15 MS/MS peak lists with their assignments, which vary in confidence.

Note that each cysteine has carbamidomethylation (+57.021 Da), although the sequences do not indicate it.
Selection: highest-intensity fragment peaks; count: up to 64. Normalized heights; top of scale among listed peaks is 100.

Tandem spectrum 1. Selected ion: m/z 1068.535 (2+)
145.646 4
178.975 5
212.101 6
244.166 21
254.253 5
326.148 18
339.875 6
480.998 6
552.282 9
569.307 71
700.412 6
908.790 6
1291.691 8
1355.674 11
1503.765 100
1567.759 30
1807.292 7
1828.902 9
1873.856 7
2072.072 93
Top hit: YPLAVRPFYTM(+15.99)PDPNNPK
Estimated confidence: 0.60
Fragment matches:
145.646 4 ?
178.975 5 ?
212.101 6 ?
244.166 21 y2
254.253 5 ?
326.148 18 ?
339.875 6 ?
480.998 6 ?
552.282 9 y5-NH3
569.307 71 y5
700.412 6 b6
908.790 6 ?
1291.691 8 ?
1355.674 11 b11
1503.765 100 b13-CH4SO
1567.759 30 b13
1807.292 7 ?
1828.902 9 b16-CH4SO
1873.856 7 ?
2072.072 93 ?

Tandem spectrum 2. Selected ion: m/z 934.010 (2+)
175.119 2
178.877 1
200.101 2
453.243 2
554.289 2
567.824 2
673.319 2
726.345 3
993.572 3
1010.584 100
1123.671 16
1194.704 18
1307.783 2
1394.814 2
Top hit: AGAASDSLALPPLAAAALMR
Estimated confidence: 0.90
Bond coverage: 7 of 19
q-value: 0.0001
Protein match: Transportin-3 (LOC113497709, A0A7E5VXY6)
Residues whose order the peaks leave open: A1-A3, A4-D6, P11-M19
Fragment matches:
175.119 2 y1
178.877 1 ?
200.101 2 b3
453.243 2 ?
554.289 2 ?
567.824 2 ?
673.319 2 b8
726.345 3 b9-H2O
993.572 3 y10-NH3
1010.584 100 y10
1123.671 16 y11
1194.704 18 y12
1307.783 2 y13
1394.814 2 y14

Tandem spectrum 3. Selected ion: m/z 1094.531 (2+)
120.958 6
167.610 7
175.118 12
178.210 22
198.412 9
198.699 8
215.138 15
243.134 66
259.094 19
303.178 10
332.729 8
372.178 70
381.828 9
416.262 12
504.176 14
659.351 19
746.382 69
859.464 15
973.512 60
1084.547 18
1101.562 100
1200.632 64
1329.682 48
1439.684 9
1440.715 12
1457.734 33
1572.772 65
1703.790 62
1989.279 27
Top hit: IEEIMDQEVQNLSGGELQR
Estimated confidence: 0.99
Bond coverage: 15 of 18
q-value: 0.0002
Residues whose order the peaks leave open: I1-E2, G14-E16
Fragment matches:
120.958 6 ?
167.610 7 ?
175.118 12 y1
178.210 22 ?
198.412 9 ?
198.699 8 ?
215.138 15 a2
243.134 66 b2
259.094 19 int. EE
303.178 10 y2
332.729 8 ?
372.178 70 b3
381.828 9 ?
416.262 12 y3
504.176 14 int. MDQE
659.351 19 y6
746.382 69 y7
859.464 15 y8
973.512 60 y9
1084.547 18 y10-NH3
1101.562 100 y10
1200.632 64 y11
1329.682 48 y12
1439.684 9 ?
1440.715 12 y13-NH3
1457.734 33 y13
1572.772 65 y14
1703.790 62 y15
1989.279 27 ?

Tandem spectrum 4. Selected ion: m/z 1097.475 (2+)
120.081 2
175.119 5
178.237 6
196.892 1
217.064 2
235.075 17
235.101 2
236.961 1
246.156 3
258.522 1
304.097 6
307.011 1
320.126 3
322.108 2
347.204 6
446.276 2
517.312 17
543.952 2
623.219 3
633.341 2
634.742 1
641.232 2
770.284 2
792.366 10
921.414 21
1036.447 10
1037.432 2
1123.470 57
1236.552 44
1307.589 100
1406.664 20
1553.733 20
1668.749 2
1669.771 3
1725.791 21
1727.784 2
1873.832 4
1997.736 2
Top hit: M(+15.99)SSFGDFVALSDECDAVTAR
Estimated confidence: 0.99
Bond coverage: 17 of 19
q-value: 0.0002
Protein match: Bifunctional purine biosynthesis protein ATIC (LOC113500912, A0A7E5WBW0)
Residues whose order the peaks leave open: M1-S2, C14-D15
Fragment matches:
120.081 2 imm F
175.119 5 y1
178.237 6 ?
196.892 1 ?
217.064 2 b2-H2O
235.075 17 b2
235.101 2 ?
236.961 1 ?
246.156 3 y2
258.522 1 ?
304.097 6 b3-H2O
307.011 1 ?
320.126 3 int. FGD
322.108 2 b3
347.204 6 y3
446.276 2 y4
517.312 17 y5
543.952 2 ?
623.219 3 b6-H2O
633.341 2 ?
634.742 1 ?
641.232 2 b6
770.284 2 b7-H2O
792.366 10 y7
921.414 21 y8
1036.447 10 y9
1037.432 2 ?
1123.470 57 y10
1236.552 44 y11
1307.589 100 y12
1406.664 20 y13
1553.733 20 y14
1668.749 2 y15
1669.771 3 ?
1725.791 21 y16
1727.784 2 ?
1873.832 4 ?
1997.736 2 ?

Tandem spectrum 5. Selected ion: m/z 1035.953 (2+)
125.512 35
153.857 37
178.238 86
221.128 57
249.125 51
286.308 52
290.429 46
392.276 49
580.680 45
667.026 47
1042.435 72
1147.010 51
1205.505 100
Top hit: TFFQNDIYGNYECFPR
Estimated confidence: 0.60
Fragment matches:
125.512 35 ?
153.857 37 ?
178.238 86 ?
221.128 57 a2
249.125 51 b2
286.308 52 ?
290.429 46 ?
392.276 49 ?
580.680 45 ?
667.026 47 ?
1042.435 72 y8
1147.010 51 ?
1205.505 100 y9

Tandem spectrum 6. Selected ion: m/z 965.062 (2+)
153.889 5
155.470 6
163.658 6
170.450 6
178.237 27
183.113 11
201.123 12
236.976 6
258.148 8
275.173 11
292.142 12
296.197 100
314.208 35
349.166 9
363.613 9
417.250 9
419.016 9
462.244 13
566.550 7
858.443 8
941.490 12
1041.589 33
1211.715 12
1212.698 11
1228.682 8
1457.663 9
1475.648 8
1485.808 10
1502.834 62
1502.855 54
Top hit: VTLIPGHGIGPEITVAVQK
Estimated confidence: 0.90
Bond coverage: 6 of 18
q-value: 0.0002
Residues whose order the peaks leave open: V1-T2, P5-H7, G8-I9, G10-V17, Q18-K19
Fragment matches:
153.889 5 ?
155.470 6 ?
163.658 6 ?
170.450 6 ?
178.237 27 ?
183.113 11 b2-H2O
201.123 12 b2
236.976 6 ?
258.148 8 y2-NH3
275.173 11 y2
292.142 12 int. PGH
296.197 100 b3-H2O
314.208 35 b3
349.166 9 ?
363.613 9 ?
417.250 9 ?
419.016 9 ?
462.244 13 int. PGHGI
566.550 7 ?
858.443 8 ?
941.490 12 ?
1041.589 33 y10
1211.715 12 y12
1212.698 11 ?
1228.682 8 ?
1457.663 9 ?
1475.648 8 ?
1485.808 10 y15-NH3
1502.834 62 y15
1502.855 54 ?

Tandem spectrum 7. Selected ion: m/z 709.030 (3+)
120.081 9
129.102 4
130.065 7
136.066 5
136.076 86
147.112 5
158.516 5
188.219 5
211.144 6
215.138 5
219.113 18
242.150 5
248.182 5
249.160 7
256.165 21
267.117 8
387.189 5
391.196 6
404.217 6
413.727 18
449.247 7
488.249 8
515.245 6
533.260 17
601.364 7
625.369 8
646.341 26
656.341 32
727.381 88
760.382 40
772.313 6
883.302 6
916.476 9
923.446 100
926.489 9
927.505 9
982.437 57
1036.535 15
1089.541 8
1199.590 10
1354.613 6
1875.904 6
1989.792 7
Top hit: AAILQQTAEYIYNLEQEK
Estimated confidence: 0.99
Bond coverage: 10 of 17
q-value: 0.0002
Residues whose order the peaks leave open: A1-I3, L4-Q6, T7-E9, Q16-E17
Fragment matches:
120.081 9 ?
129.102 4 y1-H2O
130.065 7 ?
136.066 5 ?
136.076 86 imm Y
147.112 5 y1
158.516 5 ?
188.219 5 ?
211.144 6 ?
215.138 5 ?
219.113 18 ?
242.150 5 int. LQ
248.182 5 ?
249.160 7 ?
256.165 21 b3
267.117 8 ?
387.189 5 y3-NH3
391.196 6 int. IYN
404.217 6 y3
413.727 18 ?
449.247 7 ?
488.249 8 ?
515.245 6 y4-H2O
533.260 17 y4
601.364 7 ?
625.369 8 b6
646.341 26 y5
656.341 32 ?
727.381 88 ?
760.382 40 y6
772.313 6 ?
883.302 6 ?
916.476 9 ?
923.446 100 y7
926.489 9 b9
927.505 9 ?
982.437 57 ?
1036.535 15 y8
1089.541 8 b10
1199.590 10 y9
1354.613 6 ?
1875.904 6 ?
1989.792 7 ?

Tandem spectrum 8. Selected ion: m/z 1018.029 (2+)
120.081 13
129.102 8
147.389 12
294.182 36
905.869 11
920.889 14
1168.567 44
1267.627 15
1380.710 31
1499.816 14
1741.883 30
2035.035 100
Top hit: IRPTVQEDGGDVLFVDFK
Estimated confidence: 0.60
Fragment matches:
120.081 13 imm F
129.102 8 y1-H2O
147.389 12 ?
294.182 36 y2
905.869 11 ?
920.889 14 ?
1168.567 44 b11
1267.627 15 b12
1380.710 31 b13
1499.816 14 ?
1741.883 30 b16
2035.035 100 ?

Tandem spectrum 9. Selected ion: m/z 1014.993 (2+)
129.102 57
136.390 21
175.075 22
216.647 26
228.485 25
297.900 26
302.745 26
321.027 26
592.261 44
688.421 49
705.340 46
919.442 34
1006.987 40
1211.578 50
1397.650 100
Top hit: KFQEVSEAYEILSDENK
Estimated confidence: 0.90
Bond coverage: 5 of 16
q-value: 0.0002
Residues whose order the peaks leave open: K1-V5, S6-A8, Y9-E10, S13-K17
Fragment matches:
129.102 57 y1-H2O
136.390 21 ?
175.075 22 ?
216.647 26 ?
228.485 25 ?
297.900 26 ?
302.745 26 ?
321.027 26 ?
592.261 44 y5
688.421 49 ?
705.340 46 y6
919.442 34 b8
1006.987 40 ?
1211.578 50 b10
1397.650 100 y12

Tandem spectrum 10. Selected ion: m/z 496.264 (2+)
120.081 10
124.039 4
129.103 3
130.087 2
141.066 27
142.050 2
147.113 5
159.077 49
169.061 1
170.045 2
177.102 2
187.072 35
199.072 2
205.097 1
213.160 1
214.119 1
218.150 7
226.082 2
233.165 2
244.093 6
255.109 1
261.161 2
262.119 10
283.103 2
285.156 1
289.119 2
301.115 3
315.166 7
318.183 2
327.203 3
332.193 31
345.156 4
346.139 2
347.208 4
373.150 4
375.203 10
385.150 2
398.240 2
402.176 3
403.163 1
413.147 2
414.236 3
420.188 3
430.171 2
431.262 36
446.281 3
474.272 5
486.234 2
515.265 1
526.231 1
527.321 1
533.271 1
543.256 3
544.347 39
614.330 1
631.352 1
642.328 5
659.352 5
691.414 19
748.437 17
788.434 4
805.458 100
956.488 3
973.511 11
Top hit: GEGGFLVNAK
Estimated confidence: 0.99
Bond coverage: 8 of 9
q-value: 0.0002
Residues whose order the peaks leave open: G1-E2
Fragment matches:
120.081 10 imm F
124.039 4 ?
129.103 3 y1-H2O
130.087 2 y1-NH3
141.066 27 ?
142.050 2 ?
147.113 5 y1
159.077 49 a2
169.061 1 b2-H2O
170.045 2 ?
177.102 2 int. GF-CO
187.072 35 b2
199.072 2 ?
205.097 1 int. GF
213.160 1 int. LV
214.119 1 int. VN
218.150 7 y2
226.082 2 b3-H2O
233.165 2 int. FL-CO
244.093 6 b3
255.109 1 ?
261.161 2 int. FL
262.119 10 int. GGF
283.103 2 b4-H2O
285.156 1 int. VNA
289.119 2 ?
301.115 3 b4
315.166 7 y3-NH3
318.183 2 int. GFL
327.203 3 int. LVN
332.193 31 y3
345.156 4 ?
346.139 2 ?
347.208 4 ?
373.150 4 ?
375.203 10 int. GGFL
385.150 2 ?
398.240 2 int. LVNA
402.176 3 ?
403.163 1 ?
413.147 2 ?
414.236 3 y4-NH3
420.188 3 ?
430.171 2 b5-H2O
431.262 36 y4
446.281 3 ?
474.272 5 int. FLVN
486.234 2 ?
515.265 1 ?
526.231 1 ?
527.321 1 y5-NH3
533.271 1 ?
543.256 3 b6-H2O
544.347 39 y5
614.330 1 ?
631.352 1 ?
642.328 5 b7-H2O
659.352 5 ?
691.414 19 y6
748.437 17 y7
788.434 4 y8-NH3
805.458 100 y8
956.488 3 ?
973.511 11 ?

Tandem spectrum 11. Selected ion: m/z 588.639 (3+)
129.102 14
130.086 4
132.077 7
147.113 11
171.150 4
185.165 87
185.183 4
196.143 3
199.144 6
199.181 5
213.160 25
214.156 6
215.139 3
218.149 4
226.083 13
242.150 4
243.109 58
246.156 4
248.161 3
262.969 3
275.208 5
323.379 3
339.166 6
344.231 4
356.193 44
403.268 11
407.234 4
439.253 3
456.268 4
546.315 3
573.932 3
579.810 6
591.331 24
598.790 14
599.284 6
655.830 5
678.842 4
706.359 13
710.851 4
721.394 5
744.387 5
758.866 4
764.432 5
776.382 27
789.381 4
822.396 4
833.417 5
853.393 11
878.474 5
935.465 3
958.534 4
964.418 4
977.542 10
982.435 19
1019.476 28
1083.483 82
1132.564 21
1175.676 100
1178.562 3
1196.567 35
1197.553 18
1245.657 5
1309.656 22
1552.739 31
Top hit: VINQILTEM(+15.99)DGMGAKK
Estimated confidence: 0.99
Bond coverage: 11 of 15
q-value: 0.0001
Residues whose order the peaks leave open: V1-I2, N3-Q4, G11-M12, G13-A14
Fragment matches:
129.102 14 y1-H2O
130.086 4 y1-NH3
132.077 7 ?
147.113 11 y1
171.150 4 ?
185.165 87 a2
185.183 4 ?
196.143 3 ?
199.144 6 ?
199.181 5 ?
213.160 25 b2
214.156 6 int. QI-CO
215.139 3 int. LT
218.149 4 ?
226.083 13 ?
242.150 4 int. QI
243.109 58 int. NQ
246.156 4 ?
248.161 3 ?
262.969 3 ?
275.208 5 y2
323.379 3 ?
339.166 6 ?
344.231 4 ?
356.193 44 int. INQ
403.268 11 y4
407.234 4 ?
439.253 3 ?
456.268 4 ?
546.315 3 ?
573.932 3 ?
579.810 6 ?
591.331 24 y6
598.790 14 y11++
599.284 6 ?
655.830 5 ?
678.842 4 ?
706.359 13 y7
710.851 4 y13-NH3++
721.394 5 ?
744.387 5 y14-CH4SO++
758.866 4 ?
764.432 5 ?
776.382 27 y14++
789.381 4 ?
822.396 4 ?
833.417 5 ?
853.393 11 y8
878.474 5 ?
935.465 3 ?
958.534 4 ?
964.418 4 y9-H2O
977.542 10 ?
982.435 19 y9
1019.476 28 ?
1083.483 82 y10
1132.564 21 y11-CH4SO
1175.676 100 ?
1178.562 3 y11-H2O
1196.567 35 y11
1197.553 18 ?
1245.657 5 y12-CH4SO
1309.656 22 y12
1552.739 31 ?

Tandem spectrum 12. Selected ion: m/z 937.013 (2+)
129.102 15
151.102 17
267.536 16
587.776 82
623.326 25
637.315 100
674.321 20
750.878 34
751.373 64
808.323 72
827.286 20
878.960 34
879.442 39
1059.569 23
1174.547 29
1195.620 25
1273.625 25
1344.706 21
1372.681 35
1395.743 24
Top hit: VGIAHTVHDEDVVQLIK
Estimated confidence: 0.90
Bond coverage: 6 of 16
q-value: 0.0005
Protein match: Developmentally-regulated GTP-binding protein 2 (LOC113494735, A0A7E5VL06)
Residues whose order the peaks leave open: V1-H5, T6-V7, H8-D11, L15-K17
Fragment matches:
129.102 15 a2
151.102 17 ?
267.536 16 ?
587.776 82 b11++
623.326 25 ?
637.315 100 b12++
674.321 20 ?
750.878 34 b14++
751.373 64 ?
808.323 72 ?
827.286 20 ?
878.960 34 y16-NH3++
879.442 39 ?
1059.569 23 ?
1174.547 29 b11
1195.620 25 y10
1273.625 25 b12
1344.706 21 ?
1372.681 35 b13
1395.743 24 y12

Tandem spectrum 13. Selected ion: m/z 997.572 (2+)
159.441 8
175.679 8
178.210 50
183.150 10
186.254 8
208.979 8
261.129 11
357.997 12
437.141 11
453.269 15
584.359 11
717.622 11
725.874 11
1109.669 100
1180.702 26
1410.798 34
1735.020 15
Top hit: M(+15.99)LPLLETAPLLDLLQAAR
Estimated confidence: 0.60
Fragment matches:
159.441 8 ?
175.679 8 ?
178.210 50 ?
183.150 10 ?
186.254 8 ?
208.979 8 ?
261.129 11 b2
357.997 12 ?
437.141 11 ?
453.269 15 int. PLLE
584.359 11 b5
717.622 11 ?
725.874 11 ?
1109.669 100 y10
1180.702 26 y11
1410.798 34 y13
1735.020 15 ?

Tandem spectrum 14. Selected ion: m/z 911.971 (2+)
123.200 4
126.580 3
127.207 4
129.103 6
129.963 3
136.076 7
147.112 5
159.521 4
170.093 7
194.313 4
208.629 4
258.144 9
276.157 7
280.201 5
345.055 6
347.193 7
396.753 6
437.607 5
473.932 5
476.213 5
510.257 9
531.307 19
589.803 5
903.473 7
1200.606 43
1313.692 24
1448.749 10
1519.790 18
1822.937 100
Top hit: RFNIPEQSVELYAEK
Estimated confidence: 0.99
Bond coverage: 7 of 14
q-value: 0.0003
Residues whose order the peaks leave open: R1-F2, N3-I4, P5-E10
Fragment matches:
123.200 4 ?
126.580 3 ?
127.207 4 ?
129.103 6 y1-H2O
129.963 3 ?
136.076 7 imm Y
147.112 5 y1
159.521 4 ?
170.093 7 ?
194.313 4 ?
208.629 4 ?
258.144 9 y2-H2O
276.157 7 y2
280.201 5 ?
345.055 6 ?
347.193 7 y3
396.753 6 ?
437.607 5 ?
473.932 5 ?
476.213 5 ?
510.257 9 y4
531.307 19 b4
589.803 5 ?
903.473 7 p-NH3++
1200.606 43 b10
1313.692 24 b11
1448.749 10 ?
1519.790 18 y13
1822.937 100 p

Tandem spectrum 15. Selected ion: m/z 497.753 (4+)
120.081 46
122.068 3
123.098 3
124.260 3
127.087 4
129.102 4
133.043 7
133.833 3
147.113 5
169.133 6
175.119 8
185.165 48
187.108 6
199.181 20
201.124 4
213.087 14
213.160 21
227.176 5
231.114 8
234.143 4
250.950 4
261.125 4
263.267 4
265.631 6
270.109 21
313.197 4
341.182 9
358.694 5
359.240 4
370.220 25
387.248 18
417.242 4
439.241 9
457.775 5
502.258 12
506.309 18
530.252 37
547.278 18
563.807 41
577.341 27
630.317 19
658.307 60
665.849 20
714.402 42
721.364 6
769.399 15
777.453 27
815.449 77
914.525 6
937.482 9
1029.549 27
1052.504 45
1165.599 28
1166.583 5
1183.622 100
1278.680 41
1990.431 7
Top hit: RGVGCQFGPDVTHAFLAR
Estimated confidence: 0.99
Bond coverage: 14 of 17
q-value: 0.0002
Protein match: protein-serine/threonine phosphatase (LOC113504717, A0A7E5WQA3)
Residues whose order the peaks leave open: R1-V3, L16-A17
Fragment matches:
120.081 46 imm F
122.068 3 ?
123.098 3 ?
124.260 3 ?
127.087 4 ?
129.102 4 ?
133.043 7 imm C(cam)
133.833 3 ?
147.113 5 ?
169.133 6 ?
175.119 8 y1
185.165 48 ?
187.108 6 ?
199.181 20 ?
201.124 4 int. VT
213.087 14 int. PD
213.160 21 ?
227.176 5 ?
231.114 8 ?
234.143 4 ?
250.950 4 ?
261.125 4 ?
263.267 4 ?
265.631 6 b5++
270.109 21 int. GPD
313.197 4 b3
341.182 9 ?
358.694 5 ?
359.240 4 y3
370.220 25 b4
387.248 18 ?
417.242 4 ?
439.241 9 ?
457.775 5 ?
502.258 12 a5
506.309 18 y4
530.252 37 b5
547.278 18 ?
563.807 41 y10++
577.341 27 y5
630.317 19 a6
658.307 60 b6
665.849 20 y12++
714.402 42 y6
721.364 6 y13-NH3++
769.399 15 ?
777.453 27 ?
815.449 77 y7
914.525 6 y8
937.482 9 ?
1029.549 27 y9
1052.504 45 ?
1165.599 28 y11-H2O
1166.583 5 y11-NH3
1183.622 100 y11
1278.680 41 ?
1990.431 7 ?

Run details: Species in the dataset: Spodoptera frugiperda and Trichoplusia ni. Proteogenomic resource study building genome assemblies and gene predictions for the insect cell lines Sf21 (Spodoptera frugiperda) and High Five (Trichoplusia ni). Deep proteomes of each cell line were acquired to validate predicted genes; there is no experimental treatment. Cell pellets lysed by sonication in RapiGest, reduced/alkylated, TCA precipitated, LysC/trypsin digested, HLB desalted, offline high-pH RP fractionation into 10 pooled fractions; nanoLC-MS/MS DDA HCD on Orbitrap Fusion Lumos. Digestion: trypsin. Charge deconvolution was applied to those fragments whose charge was readable.